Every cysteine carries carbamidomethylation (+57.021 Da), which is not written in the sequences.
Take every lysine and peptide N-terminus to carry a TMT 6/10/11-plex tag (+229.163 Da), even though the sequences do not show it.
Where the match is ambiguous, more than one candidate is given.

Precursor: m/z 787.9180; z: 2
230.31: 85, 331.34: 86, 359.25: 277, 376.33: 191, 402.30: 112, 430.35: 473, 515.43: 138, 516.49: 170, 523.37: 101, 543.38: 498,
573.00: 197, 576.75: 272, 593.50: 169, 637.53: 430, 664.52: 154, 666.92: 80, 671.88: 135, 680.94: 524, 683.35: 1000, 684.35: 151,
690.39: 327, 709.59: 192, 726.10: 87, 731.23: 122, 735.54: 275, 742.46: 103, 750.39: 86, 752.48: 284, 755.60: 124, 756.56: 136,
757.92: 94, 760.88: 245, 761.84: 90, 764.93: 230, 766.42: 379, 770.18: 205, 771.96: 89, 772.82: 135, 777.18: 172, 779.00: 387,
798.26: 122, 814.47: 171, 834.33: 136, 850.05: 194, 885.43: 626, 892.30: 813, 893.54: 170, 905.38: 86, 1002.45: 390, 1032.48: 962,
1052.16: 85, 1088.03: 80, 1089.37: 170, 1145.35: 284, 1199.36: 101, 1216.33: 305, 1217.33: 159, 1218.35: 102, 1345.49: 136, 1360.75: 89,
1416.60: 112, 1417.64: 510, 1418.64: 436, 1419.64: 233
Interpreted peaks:
* 376.33 = y1 +K
* 523.37 = y2 +F
* 683.35 = y3 +C
* 798.26 = y4 +D
* 885.43 = y5 +S
* 1032.48 = y6 +F
* 1145.35 = y7 +I
* 1216.33 = y8 +A
* 359.25 = b1 +E
* 430.35 = b2 +A
* 543.38 = b3 +I
* 690.39 = b4 +F
* 892.30 = b6 +SD
* 1199.36 = b8 +CF
* 331.34 = a1
* 402.30 = a2
* 515.43 = a3
* 779.00 = precursor-H2O++
* 684.35 = y3 isotope
* 1217.33 = y8 isotope
Possible peptides:
- EAIFSDCFK	0.99
Molecular formula: C66[13C]8H113N13[15N]2O20S | Calculated monoisotopic mass: 1573.8216 Da | Error: -0.1 ppm | Bonds covered: 8 of 8 | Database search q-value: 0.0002 | Species: Homo sapiens

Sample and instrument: Sampled organism(s): Homo sapiens. Recorded for this sample: run type: fraction series; material: hiPSC-derived pancreatic endocrine cells and adult pancreatic islets (mixed in TMT pool); extract: basic pH reversed-phase peptide fraction. Protein cleavage by trypsin. Tandem mass spectra were obtained on Orbitrap Fusion by means of CID fragmentation. Expect fragment mass errors of up to 0.5 m/z.